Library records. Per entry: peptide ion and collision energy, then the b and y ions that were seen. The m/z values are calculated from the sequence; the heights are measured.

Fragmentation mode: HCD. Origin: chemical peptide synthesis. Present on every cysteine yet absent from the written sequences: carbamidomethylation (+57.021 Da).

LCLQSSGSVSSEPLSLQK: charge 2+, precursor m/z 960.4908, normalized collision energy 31
-----
#1 1646.859: 6.0 "y16"
#2 1533.776: 7.0 "y15"
#3 1405.717: 42.0 "y14"
#4 1318.685: 28.0 "y13"
#5 1231.653: 35.0 "y12"
#6 1174.631: 14.0 "y11"
#7 1087.599: 19.0 "y10"
#8 1019.483: 2.0 "b10"
#9 988.531: 59.0 "y9"
#10 901.499: 18.0 "y8"
#11 833.382: 2.0 "b8"
#12 814.467: 13.0 "y7"
#13 746.350: 3.0 "b7"
#14 689.329: 2.0 "b6"
#15 685.424: 100.0 "y6"
#16 602.297: 6.0 "b5"
#17 588.372: 2.0 "y5"
#18 515.265: 14.0 "b4"
#19 475.287: 32.0 "y4"
#20 388.255: 12.0 "y3"
#21 387.206: 28.0 "b3"
#22 275.171: 11.0 "y2"
#23 274.122: 96.0 "b2"
#24 147.113: 6.0 "y1"
-----

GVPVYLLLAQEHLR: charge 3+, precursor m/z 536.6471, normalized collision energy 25
-----
#1 979.568: 9.5 "y8"
#2 866.484: 14.3 "y7"
#3 753.400: 19.1 "y6"
#4 726.422: 100.0 "y12²⁺"
#5 682.363: 14.3 "y5"
#6 677.896: 19.1 "y11²⁺"
#7 629.366: 9.5 "b6"
#8 628.362: 100.0 "y10²⁺"
#9 554.305: 9.5 "y4"
#10 546.830: 14.3 "y9²⁺"
#11 490.288: 19.1 "y8²⁺"
#12 433.746: 9.5 "y7²⁺"
#13 425.262: 4.8 "y3"
#14 377.204: 4.8 "y6²⁺"
#15 157.097: 19.1 "b2"
-----

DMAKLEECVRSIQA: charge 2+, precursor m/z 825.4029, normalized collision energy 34
-----
#1 1403.731: 4.0 "y12"
#2 1332.694: 14.0 "y11"
#3 1319.608: 2.0 "b11"
#4 1204.599: 97.0 "y10"
#5 1091.515: 100.0 "y9"
#6 962.472: 48.0 "y8"
#7 833.430: 32.0 "y7"
#8 817.376: 5.0 "b7"
#9 780.879: 5.0 "b13²⁺"
#10 767.889: 5.0 "y13²⁺"
#11 716.850: 3.0 "b12²⁺"
#12 702.369: 12.0 "y12²⁺"
#13 688.333: 10.0 "b6"
#14 673.399: 11.0 "y6"
#15 666.851: 25.0 "y11²⁺"
#16 660.308: 6.0 "b11²⁺"
#17 616.792: 4.0 "b10²⁺"
#18 602.803: 7.0 "y10²⁺"
#19 574.331: 18.0 "y5"
#20 559.291: 30.0 "b5"
#21 546.261: 16.0 "y9²⁺"
#22 446.207: 8.0 "b4"
#23 318.112: 21.0 "b3"
#24 247.075: 57.0 "b2"
#25 218.114: 9.0 "y2"
-----

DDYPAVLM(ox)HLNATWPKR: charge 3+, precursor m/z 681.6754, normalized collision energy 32
-----
#1 1382.736: 2.0 "y11"
#2 1269.652: 5.0 "y10"
#3 1122.617: 18.0 "y9"
#4 985.558: 15.0 "y8"
#5 906.983: 5.0 "y15²⁺"
#6 872.474: 35.0 "y7"
#7 825.451: 100.0 "y14²⁺"
#8 776.924: 32.0 "y13²⁺"
#9 758.431: 13.0 "y6"
#10 741.406: 31.0 "y12²⁺"
#11 691.872: 25.0 "y11²⁺"
#12 687.394: 13.0 "y5"
#13 635.330: 13.0 "y10²⁺"
#14 586.346: 15.0 "y4"
#15 562.214: 2.0 "b5"
#16 561.812: 18.0 "y9²⁺"
#17 493.283: 3.0 "y8²⁺"
#18 491.177: 3.0 "b4"
#19 436.741: 1.0 "y7²⁺"
#20 400.267: 31.0 "y3"
#21 394.124: 9.0 "b3"
#22 379.719: 1.0 "y6²⁺"
#23 344.200: 1.0 "y5²⁺"
#24 303.214: 1.0 "y2"
#25 231.061: 26.0 "b2"
#26 175.119: 24.0 "y1"
-----

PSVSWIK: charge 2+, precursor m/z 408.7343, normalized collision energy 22
-----
#1 719.409: 100.0 "y6"
#2 670.356: 4.0 "b6"
#3 632.377: 45.0 "y5"
#4 557.272: 11.0 "b5"
#5 533.308: 17.0 "y4"
#6 446.276: 3.0 "y3"
#7 371.193: 3.0 "b4"
#8 284.160: 4.0 "b3"
#9 260.197: 5.0 "y2"
#10 185.092: 25.0 "b2"
#11 147.113: 19.0 "y1"
-----